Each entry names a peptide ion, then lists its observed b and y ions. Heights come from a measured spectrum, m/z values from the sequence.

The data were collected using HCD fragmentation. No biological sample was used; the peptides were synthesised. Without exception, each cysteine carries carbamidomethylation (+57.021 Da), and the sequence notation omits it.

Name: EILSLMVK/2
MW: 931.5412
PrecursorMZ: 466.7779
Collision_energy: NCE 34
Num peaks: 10
147.113 32 y1
243.134 13 b2
245.657 1 y4++
246.181 42 y2
345.715 3 y6++
377.222 36 y3
490.306 29 y4
577.338 100 y5
690.422 62 y6
803.506 2 y7

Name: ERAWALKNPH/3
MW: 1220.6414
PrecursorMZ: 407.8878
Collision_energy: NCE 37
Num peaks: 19
156.077 100 y1
248.137 2 y4++
253.130 84 y2
272.137 1 b4++
286.151 19 b2
304.679 1 y5++
307.656 1 b5++
340.198 2 y6++
357.188 18 b3
367.172 10 y3
433.238 1 y7++
495.267 13 y4
543.267 37 b4
608.352 3 y5
614.305 48 b5
679.389 2 y6
727.389 10 b6
855.484 3 b7
969.526 1 b8

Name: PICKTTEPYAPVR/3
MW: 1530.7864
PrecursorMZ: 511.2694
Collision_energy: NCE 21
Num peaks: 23
175.119 4 y1
186.124 2 y3++
211.144 14 b2
351.186 2 b6++
351.700 100 y6++
371.175 3 b3
371.240 20 y3
415.707 38 b7++
442.277 21 y4
464.234 17 b8++
499.270 4 b4
545.766 14 b9++
581.284 13 b10++
600.317 1 b5
605.341 14 y5
629.810 1 b11++
661.332 65 y11++
679.345 1 b12++
701.365 2 b6
702.393 48 y6
717.874 19 y12++
830.408 33 b7
1033.531 1 y9

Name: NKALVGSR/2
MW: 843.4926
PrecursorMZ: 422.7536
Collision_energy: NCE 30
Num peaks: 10
175.119 6 y1
243.145 12 b2
314.182 13 b3
319.172 14 y3
365.732 13 y7++
418.241 24 y4
427.266 5 b4
526.335 2 b5
531.325 56 y5
602.362 100 y6

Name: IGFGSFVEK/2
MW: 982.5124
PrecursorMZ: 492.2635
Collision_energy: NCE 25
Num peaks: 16
147.113 3 y1
171.113 28 b2
276.155 3 y2
318.181 4 b3
375.203 1 b4
375.224 2 y3
407.211 24 y7++
435.721 1 y8++
462.235 1 b5
522.292 3 y4
609.324 7 y5
666.346 37 y6
708.372 1 b7
813.414 48 y7
837.414 1 b8
870.436 100 y8

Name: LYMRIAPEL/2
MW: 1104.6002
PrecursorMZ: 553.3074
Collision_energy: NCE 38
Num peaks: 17
132.102 46 y1
261.145 6 y2
277.155 17 b2
282.652 6 b4++
339.194 2 b5++
358.197 46 y3
374.712 2 b6++
408.195 2 b3
423.239 2 b7++
429.234 5 y4
564.296 82 b4
677.380 35 b5
748.417 100 b6
829.460 73 y7
845.470 3 b7
974.513 47 b8
992.523 37 y8

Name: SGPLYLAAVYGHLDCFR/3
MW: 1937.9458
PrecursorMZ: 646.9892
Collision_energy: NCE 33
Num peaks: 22
145.061 13 b2
175.119 53 y1
242.114 73 b3
355.198 21 b4
424.198 15 y6++
452.708 8 y7++
482.218 22 y3
534.240 41 y8++
583.774 25 y9++
597.245 20 y4
619.293 45 y10++
654.811 100 y11++
710.329 42 y5
711.353 77 y12++
792.885 64 y13++
809.390 23 b15++
847.388 13 y6
904.409 44 y7
926.464 33 y16++
1067.473 50 y8
1166.541 15 y9
1237.578 16 y10

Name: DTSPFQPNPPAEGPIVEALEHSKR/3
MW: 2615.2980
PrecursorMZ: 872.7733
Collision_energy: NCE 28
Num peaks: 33
175.119 4 y1
217.082 1 b2
303.214 1 y2
304.114 1 b3
390.246 2 y3
401.167 3 b4
420.738 1 y7++
485.259 1 y8++
527.305 3 y4
534.793 1 y9++
548.235 5 b5
639.862 2 y11++
656.347 2 y5
668.373 3 y12++
676.294 12 b6
732.894 1 y13++
768.412 2 y14++
769.432 1 y6
816.939 8 y15++
840.469 3 y7
865.465 100 y16++
887.389 2 b8
922.487 7 y17++
969.511 3 y8
971.013 98 y18++
1035.042 2 y19++
1068.580 1 y9
1108.577 1 y20++
1157.103 2 y21++
1278.716 1 y11
1335.738 4 y12
1632.870 1 y15
1729.923 1 y16

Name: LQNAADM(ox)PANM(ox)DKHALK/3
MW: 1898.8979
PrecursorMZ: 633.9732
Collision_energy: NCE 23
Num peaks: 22
147.113 1 y1
242.150 31 b2
260.197 1 y2
298.698 1 y5++
356.193 5 b3
427.230 4 b4
468.293 1 y4
486.750 1 y8++
498.267 1 b5
570.795 2 y10++
596.388 1 y5
613.294 4 b6
644.313 6 y11++
701.826 7 y12++
737.345 19 y13++
760.329 1 b7
772.863 15 y14++
829.885 100 y15++
877.403 1 b16++
893.914 3 y16++
972.493 1 y8
1140.583 1 y10

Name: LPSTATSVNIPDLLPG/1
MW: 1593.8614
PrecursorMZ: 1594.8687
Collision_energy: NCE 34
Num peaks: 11
173.092 7 y2
211.144 8 b2
298.176 9 b3
470.261 19 b5
571.309 18 b6
611.340 8 y6
658.341 14 b7
757.409 19 b8
871.452 100 b9
984.536 62 b10
1196.616 11 b12

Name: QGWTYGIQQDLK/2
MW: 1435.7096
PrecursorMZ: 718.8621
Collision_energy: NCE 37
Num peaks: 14
147.113 47 y1
186.087 45 b2
260.197 67 y2
372.167 54 b3
375.224 33 y3
473.214 2 b4
503.282 42 y4
631.341 32 y5
744.425 18 y6
801.446 100 y7
964.510 48 y8
1065.557 32 y9
1251.637 4 y10
1308.658 5 y11

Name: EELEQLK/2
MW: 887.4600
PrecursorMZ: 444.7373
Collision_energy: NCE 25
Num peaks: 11
147.113 25 y1
259.092 14 b2
259.153 1 y4++
260.197 30 y2
315.695 53 y5++
372.177 1 b3
380.216 1 y6++
388.255 43 y3
517.298 100 y4
630.382 93 y5
759.425 7 y6